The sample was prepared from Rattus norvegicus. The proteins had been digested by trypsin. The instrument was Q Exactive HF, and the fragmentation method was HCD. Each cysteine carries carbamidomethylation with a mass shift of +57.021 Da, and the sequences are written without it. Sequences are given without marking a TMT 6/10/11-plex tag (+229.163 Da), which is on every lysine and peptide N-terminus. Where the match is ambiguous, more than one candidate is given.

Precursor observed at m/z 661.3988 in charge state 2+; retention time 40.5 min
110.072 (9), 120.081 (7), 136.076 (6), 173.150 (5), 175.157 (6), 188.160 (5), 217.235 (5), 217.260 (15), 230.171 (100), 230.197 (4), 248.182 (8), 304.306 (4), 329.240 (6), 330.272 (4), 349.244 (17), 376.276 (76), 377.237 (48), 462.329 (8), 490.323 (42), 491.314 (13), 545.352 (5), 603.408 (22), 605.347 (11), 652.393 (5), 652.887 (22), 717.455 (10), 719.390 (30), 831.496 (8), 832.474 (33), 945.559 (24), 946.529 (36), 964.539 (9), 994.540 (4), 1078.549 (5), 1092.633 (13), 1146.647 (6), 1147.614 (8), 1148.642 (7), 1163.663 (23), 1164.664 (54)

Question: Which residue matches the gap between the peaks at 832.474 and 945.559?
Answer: The difference is 113.085, which corresponds to leucine or isoleucine (L/I), residue mass 113.084.

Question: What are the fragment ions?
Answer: 230.17 intact tag | 376.28 y1+ | 377.24 b1+ | 490.32 b2+ | 946.53 b6+ | 832.47 y5+ | 719.39 y4+ | 945.56 y6+ | 652.89 prec-NH3++ | 603.41 b3+ | 349.24 a1+ | 605.35 y3+ | 717.46 b4+ | 462.33 a2+ | 831.50 b5+ | 120.08 immonium F | 652.39 prec-H2O++

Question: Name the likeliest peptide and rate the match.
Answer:
1) FLLNNDK - very strong

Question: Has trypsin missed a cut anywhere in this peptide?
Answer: No site was missed.